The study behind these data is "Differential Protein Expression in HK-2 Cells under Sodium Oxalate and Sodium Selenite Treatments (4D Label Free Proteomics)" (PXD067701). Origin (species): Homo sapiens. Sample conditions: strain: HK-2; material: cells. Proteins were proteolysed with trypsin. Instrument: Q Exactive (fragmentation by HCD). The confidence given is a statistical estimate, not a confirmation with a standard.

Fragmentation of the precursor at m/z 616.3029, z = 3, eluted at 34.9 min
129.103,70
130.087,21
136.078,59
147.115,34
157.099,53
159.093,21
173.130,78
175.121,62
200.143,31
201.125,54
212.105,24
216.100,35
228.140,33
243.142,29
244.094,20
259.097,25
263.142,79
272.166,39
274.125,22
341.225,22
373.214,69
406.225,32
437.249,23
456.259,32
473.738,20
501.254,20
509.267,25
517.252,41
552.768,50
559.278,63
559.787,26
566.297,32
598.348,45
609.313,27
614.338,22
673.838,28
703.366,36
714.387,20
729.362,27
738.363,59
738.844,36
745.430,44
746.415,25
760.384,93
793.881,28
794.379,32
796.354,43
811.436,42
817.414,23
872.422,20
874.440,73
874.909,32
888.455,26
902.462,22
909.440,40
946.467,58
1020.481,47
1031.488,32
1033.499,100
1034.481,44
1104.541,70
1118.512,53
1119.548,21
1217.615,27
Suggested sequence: VGSQEELASWGHEYVR 99%
PTMs: none
Formula: C81H119N23O27
Error: +12.1 ppm
Intensity explained: 42%
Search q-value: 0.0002
Organism: Homo sapiens
Measured neutral mass: 1845.887 Da
Stretches of unproven order: V1-G2, S3-Q4, Y14-V15
Assignments:
129.103,70 [a2]
130.087,21 [?]
136.078,59 [imm. Y]
147.115,34 [?]
157.099,53 [b2]
159.093,21 [imm. W]
173.130,78 [?]
175.121,62 [y1]
200.143,31 [?]
201.125,54 [?]
212.105,24 [?]
216.100,35 [?]
228.140,33 [?]
243.142,29 [?]
244.094,20 [?]
259.097,25 [?]
263.142,79 [?]
272.166,39 [LAS internal]
274.125,22 [?]
341.225,22 [?]
373.214,69 [?]
406.225,32 [?]
437.249,23 [y3]
456.259,32 [?]
473.738,20 [y7(2+)]
501.254,20 [?]
509.267,25 [?]
517.252,41 [y8(2+)]
552.768,50 [y9(2+)]
559.278,63 [?]
559.787,26 [?]
566.297,32 [y4]
598.348,45 [?]
609.313,27 [y10(2+)]
614.338,22 [?]
673.838,28 [y11(2+)]
703.366,36 [y5]
714.387,20 [?]
729.362,27 [y12-H2O(2+)]
738.363,59 [y12(2+)]
738.844,36 [?]
745.430,44 [?]
746.415,25 [?]
760.384,93 [y6]
793.881,28 [y13-NH3(2+)]
794.379,32 [y13-NH3(2+) M+1]
796.354,43 [?]
811.436,42 [?]
817.414,23 [?]
872.422,20 [?]
874.440,73 [?]
874.909,32 [?]
888.455,26 [?]
902.462,22 [?]
909.440,40 [?]
946.467,58 [y7]
1020.481,47 [?]
1031.488,32 [?]
1033.499,100 [y8]
1034.481,44 [?]
1104.541,70 [y9]
1118.512,53 [?]
1119.548,21 [?]
1217.615,27 [y10]